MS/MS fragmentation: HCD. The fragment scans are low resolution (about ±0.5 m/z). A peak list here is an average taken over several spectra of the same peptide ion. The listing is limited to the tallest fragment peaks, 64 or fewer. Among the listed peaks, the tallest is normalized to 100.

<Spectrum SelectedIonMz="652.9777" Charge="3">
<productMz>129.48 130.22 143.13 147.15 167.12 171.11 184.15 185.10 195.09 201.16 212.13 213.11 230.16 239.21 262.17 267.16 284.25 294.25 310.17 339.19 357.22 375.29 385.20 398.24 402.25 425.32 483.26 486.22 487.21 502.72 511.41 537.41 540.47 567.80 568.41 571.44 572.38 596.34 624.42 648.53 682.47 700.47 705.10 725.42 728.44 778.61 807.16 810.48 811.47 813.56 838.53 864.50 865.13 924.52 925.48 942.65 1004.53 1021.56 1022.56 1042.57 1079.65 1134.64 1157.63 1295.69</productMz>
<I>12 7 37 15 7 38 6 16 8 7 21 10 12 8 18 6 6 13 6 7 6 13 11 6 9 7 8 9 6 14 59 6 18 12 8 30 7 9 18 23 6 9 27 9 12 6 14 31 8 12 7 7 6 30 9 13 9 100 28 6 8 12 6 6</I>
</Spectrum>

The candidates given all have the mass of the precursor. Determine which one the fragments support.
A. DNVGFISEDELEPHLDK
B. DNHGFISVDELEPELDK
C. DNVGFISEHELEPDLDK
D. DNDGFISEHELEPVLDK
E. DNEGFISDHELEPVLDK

DNDGFISEHELEPVLDK, labeled D. Looking at matched b and y ions, we get 5 for A, 9 for B, 6 for C, 17 for D and 12 for E.

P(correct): 99%
Assigned peaks:
* 130.22 = y1-NH3
* 147.15 = y1
* 212.13 = b2-H2O
* 230.16 = b2
* 262.17 = y2
* 357.22 = y3-H2O
* 375.29 = y3
* 385.20 = b4-NH3
* 402.25 = b4
* 540.47 = y9²⁺
* 571.44 = y5
* 572.38 = y5 M+1
* 648.53 = y11²⁺
* 682.47 = y6-H2O
* 700.47 = y6
* 705.10 = y12²⁺
* 778.61 = y13²⁺
* 807.16 = y14²⁺
* 813.56 = y7
* 864.50 = y15²⁺
* 924.52 = y8-H2O
* 925.48 = y8-H2O M+1
* 942.65 = y8
* 1079.65 = y9
* 1295.69 = y11